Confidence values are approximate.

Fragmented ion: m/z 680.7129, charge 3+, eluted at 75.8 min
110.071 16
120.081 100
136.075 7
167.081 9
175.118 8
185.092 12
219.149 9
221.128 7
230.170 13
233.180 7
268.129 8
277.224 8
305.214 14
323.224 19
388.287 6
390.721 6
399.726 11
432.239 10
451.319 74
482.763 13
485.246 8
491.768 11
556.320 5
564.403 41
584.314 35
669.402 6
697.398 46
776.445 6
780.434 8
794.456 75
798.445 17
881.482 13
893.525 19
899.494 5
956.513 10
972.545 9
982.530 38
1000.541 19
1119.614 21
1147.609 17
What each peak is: 451.319 y1, 564.403 y2, 794.456 y4, 893.525 y5, 485.246 b4, 584.314 b5, 697.398 b6, 798.445 b7, 399.726 b7++, 899.494 b8, 1000.541 b9, 1147.609 b10, 776.445 y4-H2O, 780.434 b7-H2O, 390.721 b7-H2O++, 881.482 b8-H2O, 982.530 b9-H2O, 491.768 b9-H2O++, 556.320 a5, 669.402 a6, 972.545 a9, 1119.614 a10, 120.081 imm. F, 305.214 tag ion
Hits:
1. NRDVVLTTTFVDDIK[TMTpro] | 99%
Elemental formula: C84[13C]7H151N21[15N]2O29; Precursor error: -2.7 ppm; Bond coverage: 10 of 14; From protein: Complement component C9 (C9, P02748); Protein's organism: Homo sapiens; Measured neutral mass: 2039.117 Da; Residues whose order the peaks leave open: N1-V4

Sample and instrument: Source species: Homo sapiens. The digesting enzyme was trypsin. Spectra were recorded on Orbitrap Exploris 480 using HCD fragmentation.